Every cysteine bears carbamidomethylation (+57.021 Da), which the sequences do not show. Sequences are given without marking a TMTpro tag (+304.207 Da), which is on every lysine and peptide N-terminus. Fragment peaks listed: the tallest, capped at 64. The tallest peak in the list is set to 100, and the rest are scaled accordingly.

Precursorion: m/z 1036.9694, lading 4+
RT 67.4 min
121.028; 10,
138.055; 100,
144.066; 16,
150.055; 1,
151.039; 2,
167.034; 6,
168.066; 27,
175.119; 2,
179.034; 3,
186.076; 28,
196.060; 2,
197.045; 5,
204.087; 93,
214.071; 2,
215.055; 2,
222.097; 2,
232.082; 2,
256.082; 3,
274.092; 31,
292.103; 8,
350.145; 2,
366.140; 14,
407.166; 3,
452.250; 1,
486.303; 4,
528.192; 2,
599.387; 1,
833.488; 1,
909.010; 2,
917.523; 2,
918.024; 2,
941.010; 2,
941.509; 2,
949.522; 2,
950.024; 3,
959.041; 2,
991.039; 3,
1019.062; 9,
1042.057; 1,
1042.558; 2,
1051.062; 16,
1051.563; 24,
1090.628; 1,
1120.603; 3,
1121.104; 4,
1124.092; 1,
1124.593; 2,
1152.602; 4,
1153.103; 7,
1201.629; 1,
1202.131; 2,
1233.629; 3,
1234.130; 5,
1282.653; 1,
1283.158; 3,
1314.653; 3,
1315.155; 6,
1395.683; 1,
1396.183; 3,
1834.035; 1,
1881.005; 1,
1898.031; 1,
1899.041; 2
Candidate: M[Oxidation]IENGSLSFLPTLR, glycosylated (about 2247 Da of glycan, composition uncertain) (high, 90%)
Measured neutral mass: 4143.848 Da
Fragment annotation: {"138.055": "HexNAc fragment oxonium", "204.087": "HexNAc oxonium", "274.092": "NeuAc-H2O oxonium", "186.076": "HexNAc-H2O oxonium", "168.066": "HexNAc-2H2O oxonium", "1051.563": "Y1++ M+1", "1051.062": "Y1++", "144.066": "HexNAc fragment oxonium", "366.140": "HexHexNAc oxonium", "292.103": "NeuAc oxonium", "1315.155": "Y4++ M+1", "1234.130": "Y3++ M+1", "486.303": "y4", "950.024": "Y0++ M+1", "1314.653": "Y4++", "1396.183": "Y5++ M+1", "1233.629": "Y3++", "1124.593": "Y1+Fuc++ M+1", "949.522": "Y0++", "528.192": "Hex2HexNAc oxonium", "175.119": "y1", "1899.041": "Y0 M+1", "1395.683": "Y5++", "833.488": "y7", "599.387": "y5", "452.250": "b1", "1898.031": "Y0", "1124.092": "Y1+Fuc++", "1090.628": "y10"}

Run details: This one is from Homo sapiens. Guanidine HCl extracts of valve leaflets; reduction, alkylation, trypsin/LysC digestion, C18 cleanup, TMTpro 16plex labelling, HILIC-Z glycopeptide enrichment into 16 fractions; nanoLC C18 on Orbitrap Ascend with HCD-alt-EThcD. Sample details: material: aortic valve leaflet; extract: guanidine HCl extract, glycopeptide enriched (HILIC-Z); multiplexed groups: control valve, noncalcified and calcified regions of diseased valve, pooled reference. The protease used was trypsin. Fragmentation: HCD; instrument: Orbitrap Ascend.